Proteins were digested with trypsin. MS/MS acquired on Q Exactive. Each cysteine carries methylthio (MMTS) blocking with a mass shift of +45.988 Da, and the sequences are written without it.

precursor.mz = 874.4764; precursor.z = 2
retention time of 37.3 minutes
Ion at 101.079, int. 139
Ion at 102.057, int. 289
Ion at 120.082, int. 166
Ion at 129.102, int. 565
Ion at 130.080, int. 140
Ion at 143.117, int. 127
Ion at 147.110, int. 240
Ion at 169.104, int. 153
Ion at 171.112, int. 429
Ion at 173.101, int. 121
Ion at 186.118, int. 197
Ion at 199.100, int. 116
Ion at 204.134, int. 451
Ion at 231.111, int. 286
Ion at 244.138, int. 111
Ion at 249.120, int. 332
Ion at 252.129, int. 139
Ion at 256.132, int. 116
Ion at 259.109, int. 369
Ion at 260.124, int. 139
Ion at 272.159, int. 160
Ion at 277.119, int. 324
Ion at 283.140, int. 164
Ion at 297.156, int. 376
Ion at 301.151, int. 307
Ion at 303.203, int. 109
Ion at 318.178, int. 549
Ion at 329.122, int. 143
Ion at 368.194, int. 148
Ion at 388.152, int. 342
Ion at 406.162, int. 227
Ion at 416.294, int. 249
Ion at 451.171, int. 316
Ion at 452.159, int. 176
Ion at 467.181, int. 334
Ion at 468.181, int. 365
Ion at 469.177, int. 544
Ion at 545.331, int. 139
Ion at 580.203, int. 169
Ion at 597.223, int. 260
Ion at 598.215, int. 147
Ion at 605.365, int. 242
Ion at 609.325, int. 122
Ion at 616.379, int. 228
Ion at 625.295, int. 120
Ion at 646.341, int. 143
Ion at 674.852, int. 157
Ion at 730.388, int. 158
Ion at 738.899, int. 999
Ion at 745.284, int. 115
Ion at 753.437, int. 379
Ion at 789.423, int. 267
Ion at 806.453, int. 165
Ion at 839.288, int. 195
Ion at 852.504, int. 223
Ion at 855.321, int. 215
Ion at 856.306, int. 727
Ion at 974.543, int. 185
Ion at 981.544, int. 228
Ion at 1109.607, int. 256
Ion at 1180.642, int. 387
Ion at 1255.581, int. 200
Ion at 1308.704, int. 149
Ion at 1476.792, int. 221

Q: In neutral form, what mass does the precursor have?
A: 1746.938 Da, which is the difference m/z − 1.00728 multiplied by 2.

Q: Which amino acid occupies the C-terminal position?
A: Lysine, symbol K.

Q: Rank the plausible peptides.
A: VATPAQAQEVHAELRK
Certainty: confident
Next best: none close

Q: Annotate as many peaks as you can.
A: 416.294 (y3+), 616.379 (y5+), 753.437 (y6+), 852.504 (y7+), 981.544 (y8+), 1109.607 (y9+), 1180.642 (y10+), 1308.704 (y11+), 1476.792 (y13+), 738.899 (y13++), 789.423 (y14++), 171.112 (b2+), 272.159 (b3+), 129.102 (y1-H2O+), 646.341 (y11-NH3++), 730.388 (y13-NH3++), 143.117 (a2+), 297.156 (int PAQ), 368.194 (int PAQA), 625.295 (int PAQAQE)

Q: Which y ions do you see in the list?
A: y3, y5, y6, y7, y8, y9, y10, y11, y13 and y14.

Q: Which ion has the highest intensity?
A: Identity of m/z 738.899: y13++ - the last 13 residues (PAQAQEVHAELRK), charge 2+.

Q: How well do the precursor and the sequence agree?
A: Expected m/z 874.4761; deviation +0.3 ppm.

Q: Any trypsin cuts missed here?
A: 1 (after R15).